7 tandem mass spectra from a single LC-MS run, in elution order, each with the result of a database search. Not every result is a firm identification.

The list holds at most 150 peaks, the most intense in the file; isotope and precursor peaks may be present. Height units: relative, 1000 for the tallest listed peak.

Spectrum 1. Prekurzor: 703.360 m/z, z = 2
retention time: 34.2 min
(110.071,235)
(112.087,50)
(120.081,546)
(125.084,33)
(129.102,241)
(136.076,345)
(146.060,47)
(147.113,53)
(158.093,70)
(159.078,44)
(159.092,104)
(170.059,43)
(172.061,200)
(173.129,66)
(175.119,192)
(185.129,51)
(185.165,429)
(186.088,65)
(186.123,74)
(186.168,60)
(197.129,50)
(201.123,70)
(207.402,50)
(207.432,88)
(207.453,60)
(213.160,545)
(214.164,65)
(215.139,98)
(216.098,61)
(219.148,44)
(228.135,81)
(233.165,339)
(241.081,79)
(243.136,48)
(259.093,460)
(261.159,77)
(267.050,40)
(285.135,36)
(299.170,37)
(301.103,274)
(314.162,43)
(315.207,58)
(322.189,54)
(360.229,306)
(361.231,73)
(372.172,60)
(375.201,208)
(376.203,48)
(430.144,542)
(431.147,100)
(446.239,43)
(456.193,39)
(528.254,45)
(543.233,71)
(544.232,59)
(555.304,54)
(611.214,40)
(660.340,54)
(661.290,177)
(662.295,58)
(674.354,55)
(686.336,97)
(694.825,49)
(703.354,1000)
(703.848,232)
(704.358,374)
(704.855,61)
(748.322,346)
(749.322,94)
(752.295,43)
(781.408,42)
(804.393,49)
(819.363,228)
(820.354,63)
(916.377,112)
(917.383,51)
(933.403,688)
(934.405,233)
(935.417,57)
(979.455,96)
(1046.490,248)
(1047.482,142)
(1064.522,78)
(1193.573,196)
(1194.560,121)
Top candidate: LVFINASGNDAER [0.99]
Mods: none
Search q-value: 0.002
Protein: DNA replication licensing factor MCM7 (MCM7, A0A2J8FQH5)
Observed mass: 1404.705 Da
Peaks accounted for: immonium R-NH3 at 112.087, immonium F at 120.081, y1-NH3 at 158.093, int AS at 159.078, y1 at 175.119, a2 at 185.165, int NA at 186.088, a2 isotope at 186.168, b2 at 213.160, b2 isotope at 214.164, int ASG at 216.098, int IN at 228.135, int FI-CO at 233.165, int FI at 261.159, int INA at 299.170, b3 at 360.229, b3 isotope at 361.231, y3 at 375.201, y3 isotope at 376.203, int FINA at 446.239, y6 at 661.290, y6 isotope at 662.295, precursor 2+ at 703.354, y7 at 748.322, y7 isotope at 749.322, y8 at 819.363, y9-NH3 at 916.377, y9-NH3 isotope at 917.383, y9 at 933.403, y9 isotope at 934.405, y10 at 1046.490

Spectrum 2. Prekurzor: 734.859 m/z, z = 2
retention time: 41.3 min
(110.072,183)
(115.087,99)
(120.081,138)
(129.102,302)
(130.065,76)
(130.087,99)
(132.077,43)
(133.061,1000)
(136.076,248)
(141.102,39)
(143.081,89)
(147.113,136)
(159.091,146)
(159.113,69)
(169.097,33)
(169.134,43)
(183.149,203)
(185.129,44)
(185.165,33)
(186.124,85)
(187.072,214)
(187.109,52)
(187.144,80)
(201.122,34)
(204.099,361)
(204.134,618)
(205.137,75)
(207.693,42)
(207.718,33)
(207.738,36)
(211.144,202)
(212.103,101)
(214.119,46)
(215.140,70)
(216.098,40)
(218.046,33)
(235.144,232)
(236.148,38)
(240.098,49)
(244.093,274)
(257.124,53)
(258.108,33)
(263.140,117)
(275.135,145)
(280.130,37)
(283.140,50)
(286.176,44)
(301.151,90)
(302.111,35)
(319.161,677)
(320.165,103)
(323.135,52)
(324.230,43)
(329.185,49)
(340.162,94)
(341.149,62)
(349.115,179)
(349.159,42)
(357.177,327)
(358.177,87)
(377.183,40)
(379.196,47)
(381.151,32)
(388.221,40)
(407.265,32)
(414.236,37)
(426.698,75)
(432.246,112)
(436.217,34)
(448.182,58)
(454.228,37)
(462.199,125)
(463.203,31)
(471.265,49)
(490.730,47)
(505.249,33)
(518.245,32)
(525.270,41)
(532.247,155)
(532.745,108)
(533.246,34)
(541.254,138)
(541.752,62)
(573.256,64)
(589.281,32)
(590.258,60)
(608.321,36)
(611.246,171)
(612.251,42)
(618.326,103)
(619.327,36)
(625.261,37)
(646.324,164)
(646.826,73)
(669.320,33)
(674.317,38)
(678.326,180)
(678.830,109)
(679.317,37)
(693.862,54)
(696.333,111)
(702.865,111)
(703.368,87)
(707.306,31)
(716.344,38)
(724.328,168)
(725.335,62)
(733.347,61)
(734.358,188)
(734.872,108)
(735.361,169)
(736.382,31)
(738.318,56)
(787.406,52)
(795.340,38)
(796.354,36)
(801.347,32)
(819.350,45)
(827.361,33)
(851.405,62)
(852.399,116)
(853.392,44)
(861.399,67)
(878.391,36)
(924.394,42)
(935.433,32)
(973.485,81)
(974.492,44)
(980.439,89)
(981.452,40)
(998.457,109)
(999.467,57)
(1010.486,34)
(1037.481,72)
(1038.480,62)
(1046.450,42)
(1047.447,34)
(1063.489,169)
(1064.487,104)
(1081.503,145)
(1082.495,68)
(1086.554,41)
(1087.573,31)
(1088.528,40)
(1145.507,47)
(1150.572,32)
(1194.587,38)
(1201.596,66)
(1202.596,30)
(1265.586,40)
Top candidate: unknown
Observed mass: 1467.703 Da

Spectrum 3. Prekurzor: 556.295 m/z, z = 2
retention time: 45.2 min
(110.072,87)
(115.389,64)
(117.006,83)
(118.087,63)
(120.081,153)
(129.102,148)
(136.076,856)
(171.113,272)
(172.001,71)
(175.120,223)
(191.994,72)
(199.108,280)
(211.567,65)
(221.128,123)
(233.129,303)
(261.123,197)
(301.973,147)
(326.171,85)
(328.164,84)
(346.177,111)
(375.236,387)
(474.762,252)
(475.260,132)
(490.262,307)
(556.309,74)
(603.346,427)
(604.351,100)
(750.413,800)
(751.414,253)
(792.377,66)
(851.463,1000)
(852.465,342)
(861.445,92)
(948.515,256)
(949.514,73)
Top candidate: YPTFIDSLR [0.99]
Mods: none
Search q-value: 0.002
Protein: Pescadillo homolog (NOP7, A0A444S0J1)
Observed mass: 1110.575 Da
Peaks accounted for: immonium F at 120.081, immonium Y at 136.076, int PT-CO at 171.113, y1 at 175.120, int PT at 199.108, a2 at 233.129, b2 at 261.123, int PTF-H2O at 328.164, int PTF at 346.177, y3 at 375.236, y8 2+ at 474.762, y8 2+ isotope at 475.260, y4 at 490.262, y5 at 603.346, y5 isotope at 604.351, y6 at 750.413, y6 isotope at 751.414, y7 at 851.463, y7 isotope at 852.465, y8 at 948.515, y8 isotope at 949.514

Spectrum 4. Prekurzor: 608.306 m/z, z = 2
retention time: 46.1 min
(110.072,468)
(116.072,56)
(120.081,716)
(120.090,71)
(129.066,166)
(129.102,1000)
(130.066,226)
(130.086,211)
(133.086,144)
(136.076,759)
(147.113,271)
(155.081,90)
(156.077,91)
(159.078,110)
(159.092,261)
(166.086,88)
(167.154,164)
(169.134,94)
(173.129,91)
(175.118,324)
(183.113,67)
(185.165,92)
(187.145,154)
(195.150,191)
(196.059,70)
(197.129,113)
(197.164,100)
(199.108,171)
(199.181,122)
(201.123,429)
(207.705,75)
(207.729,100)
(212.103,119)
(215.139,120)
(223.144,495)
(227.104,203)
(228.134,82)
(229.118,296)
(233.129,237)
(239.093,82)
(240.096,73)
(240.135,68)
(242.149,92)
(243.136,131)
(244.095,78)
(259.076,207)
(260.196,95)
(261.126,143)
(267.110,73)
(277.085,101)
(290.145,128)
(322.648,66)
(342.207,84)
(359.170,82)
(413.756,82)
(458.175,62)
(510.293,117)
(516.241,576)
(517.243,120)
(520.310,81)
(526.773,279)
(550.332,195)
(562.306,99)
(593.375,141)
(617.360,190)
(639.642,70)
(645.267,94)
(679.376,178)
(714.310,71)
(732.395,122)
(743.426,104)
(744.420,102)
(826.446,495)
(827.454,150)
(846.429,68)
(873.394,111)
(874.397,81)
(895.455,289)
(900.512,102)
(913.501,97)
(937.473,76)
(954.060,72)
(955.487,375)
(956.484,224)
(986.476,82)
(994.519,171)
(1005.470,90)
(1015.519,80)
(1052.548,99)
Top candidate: YPEFEYLVR [0.95]
Mods: none
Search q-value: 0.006
Observed mass: 1214.597 Da
Peaks accounted for: immonium F at 120.081, immonium Y at 136.076, y1 at 175.118, a2 at 233.129, b2 at 261.126, y8 2+ at 526.773, y4 at 550.332, y5 at 679.376, y6 at 826.446, y6 isotope at 827.454, y7-H2O at 937.473, y7 at 955.487, y7 isotope at 956.484, y8 at 1052.548

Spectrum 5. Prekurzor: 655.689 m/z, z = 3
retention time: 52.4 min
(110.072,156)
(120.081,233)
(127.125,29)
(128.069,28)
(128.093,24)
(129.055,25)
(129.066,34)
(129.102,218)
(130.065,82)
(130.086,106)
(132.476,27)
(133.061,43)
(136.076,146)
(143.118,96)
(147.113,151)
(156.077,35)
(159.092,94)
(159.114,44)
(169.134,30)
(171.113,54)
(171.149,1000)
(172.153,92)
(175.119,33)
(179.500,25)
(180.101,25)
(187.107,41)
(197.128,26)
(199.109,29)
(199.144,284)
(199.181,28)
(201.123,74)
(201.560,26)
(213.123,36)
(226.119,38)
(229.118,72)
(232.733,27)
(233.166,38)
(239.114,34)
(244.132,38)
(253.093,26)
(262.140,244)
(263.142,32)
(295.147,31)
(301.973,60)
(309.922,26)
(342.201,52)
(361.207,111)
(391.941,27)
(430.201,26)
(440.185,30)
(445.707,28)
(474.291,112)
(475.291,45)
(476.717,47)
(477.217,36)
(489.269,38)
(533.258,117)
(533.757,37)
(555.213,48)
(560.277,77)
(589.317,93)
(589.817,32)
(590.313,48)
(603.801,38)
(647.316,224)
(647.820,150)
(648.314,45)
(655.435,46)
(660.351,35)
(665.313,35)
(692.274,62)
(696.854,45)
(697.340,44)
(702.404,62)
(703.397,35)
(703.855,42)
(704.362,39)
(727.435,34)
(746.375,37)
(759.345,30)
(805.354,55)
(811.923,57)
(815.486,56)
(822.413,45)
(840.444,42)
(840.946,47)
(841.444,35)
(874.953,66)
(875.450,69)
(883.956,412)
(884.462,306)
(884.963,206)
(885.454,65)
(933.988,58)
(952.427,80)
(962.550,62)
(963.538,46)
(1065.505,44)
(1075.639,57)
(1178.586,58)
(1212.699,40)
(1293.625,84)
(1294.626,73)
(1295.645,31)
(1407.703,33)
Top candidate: no peptide assigned
Observed mass: 1964.045 Da

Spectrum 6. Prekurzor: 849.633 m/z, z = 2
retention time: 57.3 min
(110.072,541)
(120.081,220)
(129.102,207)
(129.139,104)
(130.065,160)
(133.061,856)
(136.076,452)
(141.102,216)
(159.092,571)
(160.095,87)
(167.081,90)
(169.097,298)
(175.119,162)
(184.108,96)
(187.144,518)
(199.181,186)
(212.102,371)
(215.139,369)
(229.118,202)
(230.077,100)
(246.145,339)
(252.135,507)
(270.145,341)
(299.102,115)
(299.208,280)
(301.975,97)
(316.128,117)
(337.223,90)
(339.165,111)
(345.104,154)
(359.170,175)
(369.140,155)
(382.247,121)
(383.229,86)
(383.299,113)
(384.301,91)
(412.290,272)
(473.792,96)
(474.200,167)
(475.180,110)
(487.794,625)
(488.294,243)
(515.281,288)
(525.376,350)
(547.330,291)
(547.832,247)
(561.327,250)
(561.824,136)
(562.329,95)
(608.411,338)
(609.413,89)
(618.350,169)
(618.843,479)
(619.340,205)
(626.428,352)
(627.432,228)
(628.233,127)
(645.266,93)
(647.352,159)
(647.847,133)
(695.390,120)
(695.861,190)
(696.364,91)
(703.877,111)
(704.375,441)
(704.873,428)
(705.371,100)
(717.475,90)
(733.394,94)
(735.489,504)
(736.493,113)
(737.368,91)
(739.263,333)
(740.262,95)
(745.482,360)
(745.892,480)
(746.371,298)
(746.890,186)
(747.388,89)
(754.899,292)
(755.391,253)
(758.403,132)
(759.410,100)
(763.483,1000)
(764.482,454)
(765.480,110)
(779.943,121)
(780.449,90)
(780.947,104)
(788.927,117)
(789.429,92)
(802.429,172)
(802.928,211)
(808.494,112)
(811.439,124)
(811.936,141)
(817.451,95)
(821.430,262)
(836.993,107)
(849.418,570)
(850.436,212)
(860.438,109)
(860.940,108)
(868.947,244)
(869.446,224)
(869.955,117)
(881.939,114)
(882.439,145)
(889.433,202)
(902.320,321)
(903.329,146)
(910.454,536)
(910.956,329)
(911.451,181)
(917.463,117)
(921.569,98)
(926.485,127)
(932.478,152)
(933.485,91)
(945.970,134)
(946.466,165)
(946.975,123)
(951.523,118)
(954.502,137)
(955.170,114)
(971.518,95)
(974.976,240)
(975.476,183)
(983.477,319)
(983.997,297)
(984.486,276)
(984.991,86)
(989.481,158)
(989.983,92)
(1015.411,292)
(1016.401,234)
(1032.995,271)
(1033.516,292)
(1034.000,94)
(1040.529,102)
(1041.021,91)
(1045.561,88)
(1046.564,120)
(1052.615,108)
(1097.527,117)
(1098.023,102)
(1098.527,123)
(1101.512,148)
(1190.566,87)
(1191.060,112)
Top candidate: unassigned
Observed mass: 1697.251 Da

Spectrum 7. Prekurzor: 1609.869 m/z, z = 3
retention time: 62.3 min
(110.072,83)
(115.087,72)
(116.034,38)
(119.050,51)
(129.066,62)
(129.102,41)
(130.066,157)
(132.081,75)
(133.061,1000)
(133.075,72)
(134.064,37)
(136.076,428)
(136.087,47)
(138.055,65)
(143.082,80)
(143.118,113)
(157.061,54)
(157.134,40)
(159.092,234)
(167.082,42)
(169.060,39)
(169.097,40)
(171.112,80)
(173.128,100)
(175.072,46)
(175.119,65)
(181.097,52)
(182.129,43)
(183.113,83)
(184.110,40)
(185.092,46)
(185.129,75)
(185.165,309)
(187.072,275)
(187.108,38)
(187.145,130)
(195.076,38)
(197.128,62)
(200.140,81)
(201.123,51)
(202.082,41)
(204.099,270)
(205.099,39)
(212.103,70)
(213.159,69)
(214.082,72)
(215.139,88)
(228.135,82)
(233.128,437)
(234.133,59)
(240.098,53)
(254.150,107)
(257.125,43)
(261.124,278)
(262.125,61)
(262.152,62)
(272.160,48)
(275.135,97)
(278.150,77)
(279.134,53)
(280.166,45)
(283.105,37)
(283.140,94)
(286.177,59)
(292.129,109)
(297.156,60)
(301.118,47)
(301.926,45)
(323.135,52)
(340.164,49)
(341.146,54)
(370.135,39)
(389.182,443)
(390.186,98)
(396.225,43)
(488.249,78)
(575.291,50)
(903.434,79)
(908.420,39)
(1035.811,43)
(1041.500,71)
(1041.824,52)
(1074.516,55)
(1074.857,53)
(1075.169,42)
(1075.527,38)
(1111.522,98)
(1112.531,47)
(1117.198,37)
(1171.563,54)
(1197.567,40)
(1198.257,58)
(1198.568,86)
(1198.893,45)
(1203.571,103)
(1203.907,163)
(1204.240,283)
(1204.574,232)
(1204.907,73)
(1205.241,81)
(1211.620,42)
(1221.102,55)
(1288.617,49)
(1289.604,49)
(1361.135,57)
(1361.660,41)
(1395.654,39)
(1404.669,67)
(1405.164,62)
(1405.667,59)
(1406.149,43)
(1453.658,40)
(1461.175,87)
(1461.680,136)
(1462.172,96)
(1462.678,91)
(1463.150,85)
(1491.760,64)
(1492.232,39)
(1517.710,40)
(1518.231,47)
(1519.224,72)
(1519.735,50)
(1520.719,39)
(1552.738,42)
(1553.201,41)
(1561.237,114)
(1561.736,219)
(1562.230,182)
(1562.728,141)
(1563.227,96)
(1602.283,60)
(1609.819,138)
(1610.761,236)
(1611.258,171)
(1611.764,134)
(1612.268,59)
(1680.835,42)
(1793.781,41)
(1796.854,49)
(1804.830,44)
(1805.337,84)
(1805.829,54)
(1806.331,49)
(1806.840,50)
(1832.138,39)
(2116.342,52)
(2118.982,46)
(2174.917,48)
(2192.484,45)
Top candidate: no confident match
Observed mass: 4826.585 Da

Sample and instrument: The digest was prepared with trypsin. Instrument: Q Exactive; fragmentation: HCD.